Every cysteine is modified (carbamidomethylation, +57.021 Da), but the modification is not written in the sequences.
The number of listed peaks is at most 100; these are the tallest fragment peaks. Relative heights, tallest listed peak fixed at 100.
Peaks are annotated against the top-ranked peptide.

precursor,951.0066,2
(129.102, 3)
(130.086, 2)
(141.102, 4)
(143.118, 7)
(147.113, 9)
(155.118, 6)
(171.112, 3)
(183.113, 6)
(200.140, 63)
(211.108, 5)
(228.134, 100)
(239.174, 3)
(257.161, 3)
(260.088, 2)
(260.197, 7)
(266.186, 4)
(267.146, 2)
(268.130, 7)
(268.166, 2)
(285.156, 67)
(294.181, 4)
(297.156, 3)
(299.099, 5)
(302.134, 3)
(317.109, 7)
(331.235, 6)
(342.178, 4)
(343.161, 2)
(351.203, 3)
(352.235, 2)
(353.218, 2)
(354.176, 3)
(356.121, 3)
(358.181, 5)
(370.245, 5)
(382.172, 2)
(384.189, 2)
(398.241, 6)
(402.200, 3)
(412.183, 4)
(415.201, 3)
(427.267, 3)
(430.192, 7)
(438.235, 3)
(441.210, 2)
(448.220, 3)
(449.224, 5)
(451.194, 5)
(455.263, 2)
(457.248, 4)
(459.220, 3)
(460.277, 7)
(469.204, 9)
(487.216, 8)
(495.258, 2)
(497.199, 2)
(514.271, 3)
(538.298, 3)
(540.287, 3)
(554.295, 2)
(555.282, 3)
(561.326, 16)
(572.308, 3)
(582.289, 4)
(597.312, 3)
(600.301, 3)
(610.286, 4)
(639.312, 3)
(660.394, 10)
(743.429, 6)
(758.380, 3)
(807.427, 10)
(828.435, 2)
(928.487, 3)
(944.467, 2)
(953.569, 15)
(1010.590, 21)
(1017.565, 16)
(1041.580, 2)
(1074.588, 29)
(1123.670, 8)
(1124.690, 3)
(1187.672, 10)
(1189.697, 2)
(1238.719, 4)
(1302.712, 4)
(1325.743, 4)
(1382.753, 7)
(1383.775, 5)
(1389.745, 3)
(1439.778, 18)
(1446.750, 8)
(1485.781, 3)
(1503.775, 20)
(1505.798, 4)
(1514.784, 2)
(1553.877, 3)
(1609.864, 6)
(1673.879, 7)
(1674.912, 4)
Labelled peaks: 129.10: y1-H2O | 130.09: y1-NH3 | 143.12: internal IG-CO | 147.11: y1 | 171.11: internal IG | 200.14: a2 | 211.11: b2-NH3 | 228.13: b2 | 257.16: a3 | 260.09: internal GSD | 260.20: y2 | 267.15: b3-H2O | 268.13: b3-NH3 | 268.17: internal LGP | 285.16: b3 | 302.13: internal TEA | 317.11: internal GGSD | 331.24: y3 | 358.18: internal PLM(ox) | 370.25: a4 | 398.24: b4 | 415.20: internal GPLM(ox) | 427.27: a5 | 438.24: b5-NH3 | 455.26: b5 | 457.25: internal PLM(ox)V | 460.28: y4 | 495.26: b6-NH3 | 561.33: y5 | 582.29: b7-NH3 | 660.39: y6 | 743.43: y7-CH4SO | 807.43: y7 | 828.44: y17-H2O²⁺ | 953.57: y9-CH4SO | 1010.59: y10-CH4SO | 1017.57: y9 | 1074.59: y10 | 1123.67: y11-CH4SO | 1187.67: y11 | 1382.75: y14-CH4SO | 1439.78: y15-CH4SO | 1446.75: y14 | 1503.78: y15 | 1673.88: y17
Best candidate: NIGIGGSDLGPLM(ox)VTEALK (prob. 99%)
PTMs: oxidation on M13; Formula: C82H141N21O28S; Calculated monoisotopic mass: 1899.9976 Da; Bond coverage: 14 of 18; Neutral mass: 1899.999 Da; Stretches of unproven order: N1-I2, G6-D8, P11-L12

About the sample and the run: Source species: Homo sapiens. Conditions of this sample: clinical group: histologically normal; time: adult; material: monocytes; extract: basic reversed-phase peptide fractionation; method: basic reversed-phase fractionation, LTQ Orbitrap Elite; fraction: 17. Fragmentation was done with HCD.